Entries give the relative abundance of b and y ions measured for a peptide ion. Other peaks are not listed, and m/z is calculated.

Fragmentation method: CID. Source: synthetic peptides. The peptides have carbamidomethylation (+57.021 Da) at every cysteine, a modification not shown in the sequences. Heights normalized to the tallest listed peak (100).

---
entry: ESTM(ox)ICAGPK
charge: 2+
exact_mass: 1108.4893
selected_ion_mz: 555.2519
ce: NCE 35
peaks:
  217.082: 0.5  # b2
  244.166: 7.7  # y2
  301.187: 25.8  # y3
  318.130: 0.4  # b3
  323.173: 0.2  # y6^2
  372.224: 16.6  # y4
  396.691: 8.7  # y7^2
  447.215: 77.2  # y8^2
  465.165: 2.4  # b4
  490.731: 2.1  # y9^2
  532.255: 100.0  # y5
  578.249: 2.6  # b5
  645.339: 39.8  # y6
  738.280: 2.0  # b6
  792.374: 8.2  # y7
  809.317: 1.8  # b7
  866.338: 1.3  # b8
  893.422: 4.3  # y8
  963.391: 0.6  # b9
  980.454: 0.4  # y9

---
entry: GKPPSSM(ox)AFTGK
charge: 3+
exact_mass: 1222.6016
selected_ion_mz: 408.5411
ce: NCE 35
peaks:
  142.092: 0.1  # b3^2
  147.113: 0.3  # y1
  153.095: 0.1  # y3^2
  186.124: 14.7  # b2
  204.134: 0.3  # y2
  226.629: 0.2  # y4^2
  234.134: 0.1  # b5^2
  262.147: 0.2  # y5^2
  277.650: 0.4  # b6^2
  283.176: 0.6  # b3
  305.182: 1.1  # y3
  335.665: 3.1  # y6^2
  351.168: 3.7  # b7^2
  379.181: 2.5  # y7^2
  380.229: 0.5  # b4
  386.687: 1.7  # b8^2
  422.697: 0.3  # y8^2
  452.250: 2.1  # y4
  460.221: 0.6  # b9^2
  467.261: 1.5  # b5
  471.223: 1.0  # y9^2
  510.745: 8.1  # b10^2
  519.750: 100.0  # y10^2
  523.287: 3.9  # y5
  539.255: 0.8  # b11^2
  554.293: 0.9  # b6
  670.323: 0.8  # y6
  701.329: 0.2  # b7
  757.355: 0.2  # y7
  772.366: 0.1  # b8

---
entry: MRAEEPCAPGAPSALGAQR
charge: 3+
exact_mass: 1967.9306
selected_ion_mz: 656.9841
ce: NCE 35
peaks:
  187.611: 0.2  # y3^2
  216.122: 0.3  # y4^2
  288.149: 0.8  # b2
  303.178: 2.5  # y2
  308.182: 0.4  # y6^2
  309.139: 0.6  # b5^2
  359.186: 2.6  # b3
  374.215: 2.3  # y3
  400.225: 37.5  # y8^2
  431.236: 15.8  # y4
  435.743: 3.0  # y9^2
  437.681: 3.8  # b7^2
  464.254: 2.8  # y10^2
  473.199: 32.8  # b8^2
  488.229: 2.0  # b4
  512.780: 90.1  # y11^2
  521.726: 7.5  # b9^2
  544.320: 10.5  # y5
  548.299: 10.1  # y12^2
  550.237: 7.3  # b10^2
  585.755: 100.0  # b11^2
  615.357: 11.5  # y6
  617.271: 10.0  # b5
  628.314: 5.6  # y13^2
  634.282: 8.6  # b12^2
  676.841: 12.5  # y14^2
  677.798: 4.5  # b13^2
  702.389: 4.6  # y7
  713.316: 12.7  # b14^2
  714.324: 5.3  # b6
  741.362: 1.7  # y15^2
  769.858: 26.7  # b15^2
  798.369: 6.8  # b16^2
  799.442: 85.9  # y8
  805.883: 8.0  # y16^2
  833.887: 2.2  # b17^2
  841.402: 2.1  # y17^2
  870.479: 4.2  # y9
  874.355: 6.3  # b7
  897.917: 3.3  # b18^2
  919.452: 1.3  # y18^2
  927.501: 4.2  # y10
  945.392: 49.3  # b8
  1024.553: 30.1  # y11
  1042.444: 0.3  # b9
  1095.591: 1.5  # y12
  1099.466: 1.6  # b10
  1170.503: 15.7  # b11

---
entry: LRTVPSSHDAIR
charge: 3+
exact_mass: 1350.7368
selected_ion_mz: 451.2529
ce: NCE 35
peaks:
  175.119: 10.7  # y1
  180.124: 0.3  # y3^2
  186.124: 0.4  # b3^2
  235.658: 1.8  # b4^2
  270.192: 8.8  # b2
  284.184: 7.4  # b5^2
  288.203: 5.0  # y2
  306.167: 67.6  # y5^2
  327.700: 2.4  # b6^2
  349.683: 19.1  # y6^2
  359.240: 42.0  # y3
  371.216: 4.2  # b7^2
  371.240: 4.2  # b3
  393.199: 1.6  # y7^2
  439.746: 80.3  # b8^2
  441.725: 21.9  # y8^2
  470.309: 33.4  # b4
  474.267: 100.0  # y4
  491.259: 1.1  # y9^2
  497.259: 29.6  # b9^2
  532.778: 17.4  # b10^2
  541.783: 1.7  # y10^2
  567.361: 1.9  # b5
  589.320: 4.9  # b11^2
  611.326: 28.3  # y5
  654.393: 21.5  # b6
  698.358: 10.8  # y6
  741.425: 41.4  # b7
  785.390: 6.7  # y7
  878.484: 0.2  # b8
  882.443: 3.0  # y8
  981.511: 0.1  # y9
  993.511: 0.1  # b9
  1064.548: 0.3  # b10
  1082.559: 0.1  # y10

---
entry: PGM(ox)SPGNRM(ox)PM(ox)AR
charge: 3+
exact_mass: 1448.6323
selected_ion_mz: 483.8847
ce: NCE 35
peaks:
  155.081: 5.3  # b2
  175.119: 0.8  # y1
  197.099: 0.1  # y3^2
  246.156: 0.6  # y2
  302.117: 11.5  # b3
  389.149: 8.4  # b4
  393.191: 0.9  # y3
  397.194: 0.8  # y6^2
  407.187: 4.1  # b8^2
  454.215: 0.5  # y7^2
  490.244: 3.9  # y4
  529.231: 0.5  # b10^2
  531.253: 50.4  # y9^2
  543.223: 25.9  # b6
  574.769: 60.4  # y10^2
  602.749: 2.2  # b11^2
  637.280: 3.7  # y5
  638.268: 2.7  # b12^2
  648.286: 58.4  # y11^2
  657.266: 0.5  # b7
  676.797: 100.0  # y12^2
  813.367: 0.3  # b8
  960.403: 0.1  # b9

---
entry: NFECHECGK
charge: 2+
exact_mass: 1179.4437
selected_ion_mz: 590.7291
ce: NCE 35
peaks:
  204.134: 5.6  # y2
  247.107: 5.1  # y4^2
  262.119: 22.9  # b2
  315.637: 2.4  # y5^2
  364.165: 27.4  # y3
  391.161: 22.0  # b3
  395.652: 5.0  # y6^2
  409.150: 4.3  # b6^2
  460.173: 30.2  # y7^2
  489.166: 12.2  # b7^2
  493.208: 31.9  # y4
  517.676: 12.9  # b8^2
  533.708: 68.4  # y8^2
  551.192: 14.5  # b4
  630.266: 32.9  # y5
  688.251: 13.1  # b5
  790.297: 67.4  # y6
  817.293: 27.3  # b6
  919.340: 100.0  # y7
  977.324: 11.0  # b7
  1034.345: 21.4  # b8
  1066.408: 2.3  # y8

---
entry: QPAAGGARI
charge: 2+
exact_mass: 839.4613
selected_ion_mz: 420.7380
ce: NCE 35
peaks:
  132.102: 20.7  # y1
  226.119: 8.2  # b2
  237.145: 1.2  # y5^2
  272.664: 86.2  # y6^2
  288.203: 37.9  # y2
  297.156: 5.3  # b3
  308.182: 75.7  # y7^2
  355.191: 74.2  # b8^2
  359.240: 40.5  # y3
  416.262: 10.4  # y4
  425.214: 3.0  # b5
  473.283: 100.0  # y5
  482.236: 7.3  # b6
  544.320: 20.4  # y6
  553.273: 12.1  # b7
  615.357: 22.5  # y7
  709.374: 30.6  # b8
  712.410: 7.4  # y8

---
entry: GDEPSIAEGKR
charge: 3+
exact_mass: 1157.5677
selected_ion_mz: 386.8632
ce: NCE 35
peaks:
  152.111: 0.1  # y2^2
  173.056: 19.6  # b2
  175.119: 0.6  # y1
  180.621: 1.1  # y3^2
  245.143: 1.8  # y4^2
  280.661: 5.8  # y5^2
  302.098: 8.6  # b3
  303.214: 1.2  # y2
  337.203: 0.9  # y6^2
  360.235: 1.3  # y3
  380.719: 3.0  # y7^2
  399.151: 0.3  # b4
  429.246: 100.0  # y8^2
  489.278: 0.7  # y4
  492.735: 0.2  # b10^2
  493.767: 49.9  # y9^2
  551.280: 0.3  # y10^2
  560.315: 2.2  # y5
  599.267: 0.1  # b6
  670.304: 0.1  # b7
  673.399: 0.2  # y6
  760.431: 0.1  # y7
  799.347: 0.1  # b8
  856.368: 0.1  # b9
  857.484: 0.1  # y8

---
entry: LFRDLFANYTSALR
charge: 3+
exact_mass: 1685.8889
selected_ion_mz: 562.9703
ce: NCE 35
peaks:
  175.119: 3.8  # y1
  180.124: 0.1  # y3^2
  209.134: 0.3  # b3^2
  223.640: 0.4  # y4^2
  261.160: 2.9  # b2
  274.164: 3.0  # y5^2
  288.203: 8.2  # y2
  323.190: 0.6  # b5^2
  355.695: 7.6  # y6^2
  359.240: 13.6  # y3
  396.724: 7.3  # b6^2
  412.717: 11.8  # y7^2
  417.261: 3.0  # b3
  432.242: 12.3  # b7^2
  446.272: 65.6  # y4
  448.235: 9.8  # y8^2
  489.264: 13.4  # b8^2
  521.769: 7.6  # y9^2
  532.288: 6.0  # b4
  547.320: 100.0  # y5
  570.795: 16.1  # b9^2
  578.311: 1.0  # y10^2
  621.319: 14.1  # b10^2
  645.372: 5.9  # b5
  664.835: 4.4  # b11^2
  700.354: 6.0  # b12^2
  710.383: 26.7  # y6
  713.875: 6.6  # y12^2
  756.896: 2.2  # b13^2
  787.410: 2.4  # y13^2
  792.440: 15.0  # b6
  824.426: 13.7  # y7
  863.477: 17.9  # b7
  895.463: 5.4  # y8
  977.520: 11.0  # b8
  1042.532: 0.3  # y9
  1140.584: 2.4  # b9
  1155.616: 0.1  # y10
  1270.643: 0.1  # y11
  1399.700: 0.1  # b12

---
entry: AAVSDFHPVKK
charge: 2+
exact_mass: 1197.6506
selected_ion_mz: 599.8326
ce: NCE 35
peaks:
  242.150: 12.1  # b3
  275.208: 13.1  # y2
  304.698: 0.4  # y5^2
  329.182: 5.5  # b4
  374.276: 4.9  # y3
  378.232: 6.3  # y6^2
  435.745: 3.4  # y7^2
  444.209: 19.8  # b5
  471.329: 100.0  # y4
  479.261: 50.9  # y8^2
  526.780: 3.0  # b10^2
  528.795: 71.0  # y9^2
  564.314: 22.3  # y10^2
  591.277: 49.7  # b6
  608.388: 11.8  # y5
  728.336: 87.9  # b7
  755.456: 72.4  # y6
  825.389: 4.1  # b8
  870.483: 29.2  # y7
  924.457: 28.4  # b9
  957.515: 72.9  # y8
  1052.552: 43.7  # b10
  1056.584: 13.0  # y9
  1127.621: 0.4  # y10

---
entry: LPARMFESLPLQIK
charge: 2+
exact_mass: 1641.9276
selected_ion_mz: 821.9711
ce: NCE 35
peaks:
  260.197: 2.8  # y2
  282.181: 0.2  # b3
  388.255: 3.4  # y3
  399.758: 0.3  # y7^2
  423.221: 0.5  # b7^2
  438.282: 2.4  # b4
  466.737: 1.3  # b8^2
  501.340: 3.1  # y4
  523.279: 1.8  # b9^2
  569.323: 1.5  # b5
  571.805: 5.3  # b10^2
  598.392: 45.8  # y5
  603.334: 1.5  # y10^2
  628.347: 3.5  # b11^2
  681.384: 2.9  # y11^2
  692.376: 16.5  # b12^2
  711.476: 4.8  # y6
  716.391: 7.5  # b6
  748.918: 10.7  # b13^2
  765.429: 7.7  # y13^2
  798.508: 15.8  # y7
  845.434: 23.5  # b7
  927.551: 3.3  # y8
  932.466: 13.4  # b8
  1045.550: 100.0  # b9
  1074.619: 2.3  # y9
  1142.603: 3.0  # b10
  1205.660: 3.6  # y10
  1255.687: 20.0  # b11
  1361.761: 0.5  # y11
  1383.745: 25.8  # b12
  1432.798: 0.5  # y12
  1496.829: 11.6  # b13
  1529.851: 0.1  # y13